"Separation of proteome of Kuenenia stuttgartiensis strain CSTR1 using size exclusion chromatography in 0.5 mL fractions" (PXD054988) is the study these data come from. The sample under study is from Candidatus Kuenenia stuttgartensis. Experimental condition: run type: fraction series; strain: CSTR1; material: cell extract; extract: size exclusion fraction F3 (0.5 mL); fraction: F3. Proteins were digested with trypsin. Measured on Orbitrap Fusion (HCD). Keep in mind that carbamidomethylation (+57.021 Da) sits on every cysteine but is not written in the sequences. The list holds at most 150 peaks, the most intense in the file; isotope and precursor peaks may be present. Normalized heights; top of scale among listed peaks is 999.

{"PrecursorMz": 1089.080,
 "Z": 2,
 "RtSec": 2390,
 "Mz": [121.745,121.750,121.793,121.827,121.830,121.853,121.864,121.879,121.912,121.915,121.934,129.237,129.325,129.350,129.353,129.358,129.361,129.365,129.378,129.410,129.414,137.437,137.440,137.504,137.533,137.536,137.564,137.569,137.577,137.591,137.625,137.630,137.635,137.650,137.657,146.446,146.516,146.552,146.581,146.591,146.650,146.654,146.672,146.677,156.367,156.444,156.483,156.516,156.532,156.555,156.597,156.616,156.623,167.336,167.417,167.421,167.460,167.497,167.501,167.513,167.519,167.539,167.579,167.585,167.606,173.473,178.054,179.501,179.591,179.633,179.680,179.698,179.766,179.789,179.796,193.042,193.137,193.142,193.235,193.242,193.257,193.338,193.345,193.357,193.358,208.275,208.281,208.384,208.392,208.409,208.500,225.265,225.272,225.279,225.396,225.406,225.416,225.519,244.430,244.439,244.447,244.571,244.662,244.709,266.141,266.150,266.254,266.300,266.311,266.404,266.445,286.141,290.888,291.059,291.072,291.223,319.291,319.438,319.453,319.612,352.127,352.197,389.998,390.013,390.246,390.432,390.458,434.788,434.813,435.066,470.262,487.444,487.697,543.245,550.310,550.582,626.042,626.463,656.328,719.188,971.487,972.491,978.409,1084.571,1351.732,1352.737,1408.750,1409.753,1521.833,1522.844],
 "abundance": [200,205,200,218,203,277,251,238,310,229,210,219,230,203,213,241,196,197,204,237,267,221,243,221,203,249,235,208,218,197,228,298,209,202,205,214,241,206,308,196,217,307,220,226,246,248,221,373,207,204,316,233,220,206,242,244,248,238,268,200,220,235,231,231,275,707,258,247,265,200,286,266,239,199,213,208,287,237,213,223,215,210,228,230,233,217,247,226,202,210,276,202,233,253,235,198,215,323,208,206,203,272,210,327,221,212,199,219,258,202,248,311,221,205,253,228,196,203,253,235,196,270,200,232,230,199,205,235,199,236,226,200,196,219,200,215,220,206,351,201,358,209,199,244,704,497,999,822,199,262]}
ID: GDILADALGPGLLGEAVYSAFK - 85%
Mods: none; Explained intensity: 14%; Bonds covered: 7 of 21; Specificity: one end was not made by the enzyme; Order not fixed by the main ion series: G1-I3, L4-A5, D6-A7, P10-L12, G14-K22
Annotated peaks: 286.14 (b3) | 470.26 (b5) | 656.33 (b7) | 971.49 (y9) | 972.49 (y9 M+1) | 1084.57 (y10) | 1351.73 (y13) | 1352.74 (y13 M+1) | 1408.75 (y14) | 1409.75 (y14 M+1) | 1521.83 (y15) | 1522.84 (y15 M+1)